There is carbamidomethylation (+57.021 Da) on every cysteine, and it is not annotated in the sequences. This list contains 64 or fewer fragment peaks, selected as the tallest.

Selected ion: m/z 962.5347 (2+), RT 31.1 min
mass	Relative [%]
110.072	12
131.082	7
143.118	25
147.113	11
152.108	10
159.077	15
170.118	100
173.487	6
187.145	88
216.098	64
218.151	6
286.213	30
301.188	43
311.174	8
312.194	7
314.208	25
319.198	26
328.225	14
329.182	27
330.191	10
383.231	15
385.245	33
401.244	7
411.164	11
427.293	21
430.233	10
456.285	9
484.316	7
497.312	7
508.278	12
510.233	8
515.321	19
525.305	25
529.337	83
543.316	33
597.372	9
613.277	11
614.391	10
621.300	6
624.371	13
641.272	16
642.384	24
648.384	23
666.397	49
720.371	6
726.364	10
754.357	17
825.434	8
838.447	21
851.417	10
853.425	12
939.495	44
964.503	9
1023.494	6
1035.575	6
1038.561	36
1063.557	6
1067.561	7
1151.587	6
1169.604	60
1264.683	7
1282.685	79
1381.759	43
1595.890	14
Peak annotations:
529.337 y5
1282.685 y12
216.098 b3
1169.604 y11
666.397 y6
939.495 y9
1381.759 y13
301.188 y3-H2O
1038.561 y10
385.245 int GIK[+86.0368]
543.316 b5
286.213 int K[+86.0368]V-CO
329.182 b4
319.198 y3
525.305 b5-H2O
314.208 int K[+86.0368]V
642.384 b6
648.384 y6-H2O
838.447 y8
427.293 int IK[+86.0368]V
515.321 a5
159.077 b2
383.231 int PITA
1595.890 y14
328.225 int IK[+86.0368]
624.371 b6-H2O
110.072 immonium H
411.164 int TGDH
147.113 y1
614.391 a6
456.285 int AGIK[+86.0368]
311.174 b4-H2O
1264.683 y12-H2O
484.316 int GIK[+86.0368]V
131.082 a2
312.194 int PIT
1151.587 y11-H2O
218.151 y2
Suggested sequence: SAGIK[+86.0368]VIMVTGDHPITAK (90%)
Chemical formula: C85H146N22O26S
Calculated mass: 1923.0499 Da
Observed mass: 1923.055 Da
Order not shown by the fragments: S1-A2, G11-D12, P14-I15

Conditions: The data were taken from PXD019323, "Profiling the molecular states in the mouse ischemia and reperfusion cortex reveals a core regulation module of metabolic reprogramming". Sampled organism(s): Mus musculus. Peptides were generated by digestion with trypsin. Instrument: Q Exactive Plus, HCD.